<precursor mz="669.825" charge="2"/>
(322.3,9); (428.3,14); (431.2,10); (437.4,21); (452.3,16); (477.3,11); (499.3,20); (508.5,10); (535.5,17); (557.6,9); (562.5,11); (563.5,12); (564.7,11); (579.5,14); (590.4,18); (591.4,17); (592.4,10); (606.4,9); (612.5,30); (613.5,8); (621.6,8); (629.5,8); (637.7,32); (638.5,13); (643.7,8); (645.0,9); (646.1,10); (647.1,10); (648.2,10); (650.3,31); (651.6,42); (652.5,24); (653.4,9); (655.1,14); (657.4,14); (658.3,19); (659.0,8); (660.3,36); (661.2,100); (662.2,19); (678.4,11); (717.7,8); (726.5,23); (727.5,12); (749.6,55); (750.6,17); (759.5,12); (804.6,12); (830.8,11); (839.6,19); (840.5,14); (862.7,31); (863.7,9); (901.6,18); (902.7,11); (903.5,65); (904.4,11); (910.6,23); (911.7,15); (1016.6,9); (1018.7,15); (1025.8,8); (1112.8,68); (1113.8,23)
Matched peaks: 477.3 is b4, 535.5 is y5, 562.5 is a5, 590.4 is b5, 621.6 is y11^2+, 650.3 is y6, 661.2 is p-H2O^2+, 749.6 is y7, 750.6 is y7 M+1, 804.6 is b7, 862.7 is y8, 863.7 is y8 M+1, 1025.8 is y9, 1112.8 is y10, 1113.8 is y10 M+1
Possible sequences:
* PESYIVDTDTAK [99%]
Modifications: none; Molecular formula: C58H91N13O23; Cleavages seen: 7 of 11

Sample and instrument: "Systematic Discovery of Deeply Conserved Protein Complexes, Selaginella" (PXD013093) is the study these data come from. Sample species: Selaginella moellendorffii. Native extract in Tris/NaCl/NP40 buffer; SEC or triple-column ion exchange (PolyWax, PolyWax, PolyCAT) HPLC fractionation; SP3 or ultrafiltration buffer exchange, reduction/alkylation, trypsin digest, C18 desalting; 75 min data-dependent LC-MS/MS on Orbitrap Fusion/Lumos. Sample conditions: run type: fraction series; material: green tissue; extract: native protein extract, size exclusion chromatography; fraction: SEC fraction 26. Proteins were digested with trypsin. MS/MS acquired on Orbitrap Fusion Lumos. MS2 resolution: low (0.5 m/z tolerance).